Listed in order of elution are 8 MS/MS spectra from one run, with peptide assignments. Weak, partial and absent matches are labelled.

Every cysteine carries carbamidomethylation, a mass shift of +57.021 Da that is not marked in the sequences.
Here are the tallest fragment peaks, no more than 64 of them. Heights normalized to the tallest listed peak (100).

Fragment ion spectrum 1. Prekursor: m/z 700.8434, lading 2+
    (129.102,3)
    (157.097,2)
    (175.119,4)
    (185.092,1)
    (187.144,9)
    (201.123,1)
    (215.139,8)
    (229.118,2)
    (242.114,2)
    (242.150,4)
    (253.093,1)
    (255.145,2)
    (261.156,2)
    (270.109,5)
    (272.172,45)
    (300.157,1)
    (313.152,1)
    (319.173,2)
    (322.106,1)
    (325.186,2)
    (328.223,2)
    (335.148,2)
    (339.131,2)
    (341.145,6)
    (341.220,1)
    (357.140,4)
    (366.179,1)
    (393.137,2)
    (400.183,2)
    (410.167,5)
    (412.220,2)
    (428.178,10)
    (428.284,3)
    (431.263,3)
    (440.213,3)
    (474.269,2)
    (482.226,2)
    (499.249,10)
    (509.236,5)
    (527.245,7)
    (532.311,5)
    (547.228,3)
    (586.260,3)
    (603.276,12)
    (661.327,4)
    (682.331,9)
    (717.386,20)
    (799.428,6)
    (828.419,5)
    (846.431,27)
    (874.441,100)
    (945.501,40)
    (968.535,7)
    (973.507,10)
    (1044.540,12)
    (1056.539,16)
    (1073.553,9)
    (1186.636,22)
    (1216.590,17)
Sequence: SPGDAVPLNYDPR, probability 0.99
Peak assignments:
* 874.441 = y7
* 272.172 = y2
* 1216.590 = y11
* 1044.540 = y9
* 603.276 = int. PLNYD
* 973.507 = y8
* 499.249 = a6
* 428.178 = b5
* 527.245 = b6
* 341.145 = int. PGDA
* 509.236 = b6-H2O
* 270.109 = int. PGD
* 410.167 = b5-H2O
* 357.140 = b4
* 175.119 = y1
* 440.213 = int. PGDAV
* 393.137 = int. NYD
* 325.186 = int. PLN
* 157.097 = a2
* 400.183 = a5
* 255.145 = y2-NH3
* 242.114 = b3
* 339.131 = b4-H2O
* 185.092 = b2
Apparently also in the isolation window: TILQVEGQTGLNK (2+), giving b2 215.139, y2 261.156, b3 328.223, y4 431.263, y5 532.311, y7 717.386, y8 846.431, y9 945.501, y10 1073.553, y11 1186.636

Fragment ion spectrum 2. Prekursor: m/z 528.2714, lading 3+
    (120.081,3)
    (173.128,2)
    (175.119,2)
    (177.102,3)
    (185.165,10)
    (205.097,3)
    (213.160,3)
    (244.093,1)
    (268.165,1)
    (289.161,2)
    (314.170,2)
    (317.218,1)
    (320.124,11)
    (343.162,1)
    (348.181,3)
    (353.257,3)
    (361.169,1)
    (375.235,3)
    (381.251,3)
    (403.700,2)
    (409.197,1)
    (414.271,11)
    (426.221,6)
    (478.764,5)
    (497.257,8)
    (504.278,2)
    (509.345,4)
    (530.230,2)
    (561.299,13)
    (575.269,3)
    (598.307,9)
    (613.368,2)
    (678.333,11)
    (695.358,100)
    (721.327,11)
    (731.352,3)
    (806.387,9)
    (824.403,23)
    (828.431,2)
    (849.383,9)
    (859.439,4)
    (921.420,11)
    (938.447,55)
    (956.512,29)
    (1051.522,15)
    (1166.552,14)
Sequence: SEFLRTKCGSELR, probability 0.85
Peak assignments:
* 561.299 = y5
* 721.327 = y6
* 575.269 = b10-NH3(2+)
* 120.081 = immonium F
* 504.278 = y4
* 175.119 = y1
* 361.169 = y6(2+)

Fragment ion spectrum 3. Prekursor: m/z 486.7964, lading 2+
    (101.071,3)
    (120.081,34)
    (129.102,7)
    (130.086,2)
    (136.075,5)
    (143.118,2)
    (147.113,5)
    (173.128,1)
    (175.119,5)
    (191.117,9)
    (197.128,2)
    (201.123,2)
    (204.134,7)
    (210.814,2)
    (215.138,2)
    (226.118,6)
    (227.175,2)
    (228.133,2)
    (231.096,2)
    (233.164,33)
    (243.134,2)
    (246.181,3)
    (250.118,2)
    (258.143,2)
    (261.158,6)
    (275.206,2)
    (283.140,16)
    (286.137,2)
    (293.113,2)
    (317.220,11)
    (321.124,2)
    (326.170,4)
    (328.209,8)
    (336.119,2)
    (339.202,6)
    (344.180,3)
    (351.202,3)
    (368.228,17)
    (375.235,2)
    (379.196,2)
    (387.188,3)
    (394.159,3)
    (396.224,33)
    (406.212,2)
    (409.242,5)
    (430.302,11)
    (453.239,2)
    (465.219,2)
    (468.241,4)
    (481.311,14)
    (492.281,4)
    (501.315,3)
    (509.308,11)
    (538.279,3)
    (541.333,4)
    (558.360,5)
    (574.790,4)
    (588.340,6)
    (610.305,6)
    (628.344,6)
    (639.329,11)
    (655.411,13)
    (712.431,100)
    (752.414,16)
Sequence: FLGPQIIGK, probability 0.99
Peak assignments:
* 712.431 = y7
* 120.081 = immonium F
* 396.224 = int. LGPQ
* 233.164 = a2
* 283.140 = int. GPQ
* 655.411 = y6
* 509.308 = int. PQIIG
* 430.302 = y4
* 317.220 = y3
* 328.209 = y6(2+)
* 129.102 = y1-H2O
* 204.134 = y2
* 261.158 = b2
* 339.202 = int. PQI
* 226.118 = int. PQ
* 147.113 = y1
* 558.360 = y5
* 541.333 = y5-NH3
* 101.071 = immonium Q
* 130.086 = y1-NH3
* 227.175 = int. II

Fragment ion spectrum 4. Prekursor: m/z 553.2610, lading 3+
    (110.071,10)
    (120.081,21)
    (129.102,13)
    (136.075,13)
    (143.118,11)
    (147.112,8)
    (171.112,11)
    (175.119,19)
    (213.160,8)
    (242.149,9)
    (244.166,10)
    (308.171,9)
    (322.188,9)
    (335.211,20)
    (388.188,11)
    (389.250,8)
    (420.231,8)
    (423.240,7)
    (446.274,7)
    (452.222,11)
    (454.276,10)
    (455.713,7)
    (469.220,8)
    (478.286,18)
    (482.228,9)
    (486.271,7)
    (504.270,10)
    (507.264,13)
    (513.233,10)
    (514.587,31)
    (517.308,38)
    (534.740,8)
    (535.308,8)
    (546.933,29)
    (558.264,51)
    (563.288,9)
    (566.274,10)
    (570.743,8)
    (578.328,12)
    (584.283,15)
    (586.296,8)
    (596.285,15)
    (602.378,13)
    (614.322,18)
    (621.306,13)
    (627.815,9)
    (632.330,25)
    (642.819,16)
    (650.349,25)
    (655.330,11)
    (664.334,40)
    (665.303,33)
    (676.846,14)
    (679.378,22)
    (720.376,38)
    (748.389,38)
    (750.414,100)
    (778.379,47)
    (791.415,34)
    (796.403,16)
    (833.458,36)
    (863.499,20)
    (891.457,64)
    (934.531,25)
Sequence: none found

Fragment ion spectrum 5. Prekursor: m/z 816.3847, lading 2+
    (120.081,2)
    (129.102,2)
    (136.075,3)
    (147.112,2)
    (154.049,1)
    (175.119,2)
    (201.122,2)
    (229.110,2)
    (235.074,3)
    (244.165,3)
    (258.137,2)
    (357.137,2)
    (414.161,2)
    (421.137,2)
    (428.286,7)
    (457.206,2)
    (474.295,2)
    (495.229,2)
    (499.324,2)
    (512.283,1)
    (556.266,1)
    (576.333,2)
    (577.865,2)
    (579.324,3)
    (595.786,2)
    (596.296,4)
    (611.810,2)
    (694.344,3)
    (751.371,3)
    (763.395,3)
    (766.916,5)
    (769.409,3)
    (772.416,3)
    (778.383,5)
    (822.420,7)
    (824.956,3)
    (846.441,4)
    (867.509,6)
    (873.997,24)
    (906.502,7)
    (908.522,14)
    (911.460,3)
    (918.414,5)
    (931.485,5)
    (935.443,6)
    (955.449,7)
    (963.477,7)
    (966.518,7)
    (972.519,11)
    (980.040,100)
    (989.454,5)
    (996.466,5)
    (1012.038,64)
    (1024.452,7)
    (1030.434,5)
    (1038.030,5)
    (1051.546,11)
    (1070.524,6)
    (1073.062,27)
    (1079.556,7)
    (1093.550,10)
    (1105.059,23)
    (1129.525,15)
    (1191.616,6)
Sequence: unidentified

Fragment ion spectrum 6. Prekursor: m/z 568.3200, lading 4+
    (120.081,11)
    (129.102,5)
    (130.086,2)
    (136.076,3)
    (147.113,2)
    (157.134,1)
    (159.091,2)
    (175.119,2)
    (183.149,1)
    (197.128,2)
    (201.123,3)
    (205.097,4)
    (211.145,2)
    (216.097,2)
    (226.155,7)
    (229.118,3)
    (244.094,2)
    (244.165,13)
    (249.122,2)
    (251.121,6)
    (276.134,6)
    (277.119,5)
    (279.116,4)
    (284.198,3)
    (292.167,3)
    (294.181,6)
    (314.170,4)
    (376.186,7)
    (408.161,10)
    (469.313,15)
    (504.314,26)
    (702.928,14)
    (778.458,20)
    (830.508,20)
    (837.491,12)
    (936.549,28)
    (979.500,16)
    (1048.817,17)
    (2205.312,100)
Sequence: FGAFENTVVALYKYVVPKPK, probability 0.90
Peak assignments:
* 830.508 = y7
* 469.313 = y4
* 702.928 = y12(2+)
* 244.165 = y2
* 120.081 = immonium F
* 226.155 = y2-H2O
* 276.134 = b3
* 129.102 = y1-H2O
* 205.097 = b2
* 136.076 = immonium Y
* 284.198 = int. VAL
* 147.113 = y1
* 130.086 = y1-NH3

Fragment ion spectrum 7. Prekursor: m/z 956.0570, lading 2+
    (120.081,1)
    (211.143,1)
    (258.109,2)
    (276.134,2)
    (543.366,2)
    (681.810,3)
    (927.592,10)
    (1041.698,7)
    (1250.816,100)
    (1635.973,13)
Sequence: FQAGEQPLLASLLGVVLR, probability 0.60
Peak assignments:
* 1250.816 = y12
* 1635.973 = y16
* 927.592 = y9
* 276.134 = b2
* 258.109 = int. EQ
* 120.081 = immonium F
* 211.143 = int. PL

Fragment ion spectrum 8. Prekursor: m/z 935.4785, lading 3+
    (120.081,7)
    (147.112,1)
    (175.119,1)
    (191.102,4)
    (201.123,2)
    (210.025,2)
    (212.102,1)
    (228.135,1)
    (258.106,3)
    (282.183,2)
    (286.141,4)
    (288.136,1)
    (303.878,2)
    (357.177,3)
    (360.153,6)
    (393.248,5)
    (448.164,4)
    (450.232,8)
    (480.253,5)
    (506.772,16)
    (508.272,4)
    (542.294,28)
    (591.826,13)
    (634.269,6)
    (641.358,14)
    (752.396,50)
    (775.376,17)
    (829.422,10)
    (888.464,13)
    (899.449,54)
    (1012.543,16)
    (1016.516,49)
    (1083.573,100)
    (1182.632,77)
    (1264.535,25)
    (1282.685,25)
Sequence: RVETINDALAVVGEAVETLSSGSTDVTA, probability 0.60
Peak assignments:
* 1083.573 = b10
* 1182.632 = b11
* 899.449 = b8
* 542.294 = b10(2+)
* 506.772 = b9(2+)
* 1012.543 = b9
* 641.358 = b12(2+)
* 591.826 = b11(2+)
* 450.232 = b8(2+)
* 120.081 = b2-NH3(2+)
* 191.102 = y2
* 286.141 = int. VGE
* 357.177 = int. VGEA
* 258.106 = int. GEA
* 201.123 = int. LS
* 228.135 = int. IN

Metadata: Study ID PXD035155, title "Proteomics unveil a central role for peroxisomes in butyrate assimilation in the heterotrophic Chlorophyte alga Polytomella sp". The sample originates from Polytomella sp. SAG 198.80. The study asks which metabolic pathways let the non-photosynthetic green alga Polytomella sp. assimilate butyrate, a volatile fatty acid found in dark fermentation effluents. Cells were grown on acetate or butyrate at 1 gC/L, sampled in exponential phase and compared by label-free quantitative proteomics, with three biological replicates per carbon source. Sample details: strain: SAG 198.80; material: cells; medium: HBP medium with butyrate (1 gC/L); time: exponential growth phase. Proteins were proteolysed with trypsin. Analysis was carried out on Q Exactive HF.